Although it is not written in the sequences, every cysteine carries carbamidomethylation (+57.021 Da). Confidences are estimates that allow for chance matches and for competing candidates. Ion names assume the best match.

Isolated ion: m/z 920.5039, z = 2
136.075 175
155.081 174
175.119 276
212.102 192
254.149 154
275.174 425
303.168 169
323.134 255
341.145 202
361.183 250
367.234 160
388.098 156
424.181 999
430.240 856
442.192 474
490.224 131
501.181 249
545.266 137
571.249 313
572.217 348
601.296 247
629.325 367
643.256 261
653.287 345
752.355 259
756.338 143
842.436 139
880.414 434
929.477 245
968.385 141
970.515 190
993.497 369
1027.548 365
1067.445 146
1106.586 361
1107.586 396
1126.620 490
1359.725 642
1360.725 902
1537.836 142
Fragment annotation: {"175.119": "y1 +R", "430.240": "y4 +PSA", "545.266": "y5 +D", "1027.548": "y10", "1126.620": "y11 +V", "1537.836": "y16", "303.168": "b2 +[Delta:H(2)C(2)]-LY", "601.296": "b6", "842.436": "y17-NH3++", "275.174": "a2", "212.102": "int. GPG", "367.234": "int. PGIV", "136.075": "imm(Y)"}
Proposed peptide: [Delta:H(2)C(2)]-LYSGPGIVGNVLVDPSAR
Confidence: very low
Could also be: n/a

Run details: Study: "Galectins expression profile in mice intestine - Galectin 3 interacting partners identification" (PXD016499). Sample: Mus musculus. The sample: strain: C57BL/6; material: jejunum enterocytes. The peptides come from proteins digested with trypsin. The method of fragmentation was HCD.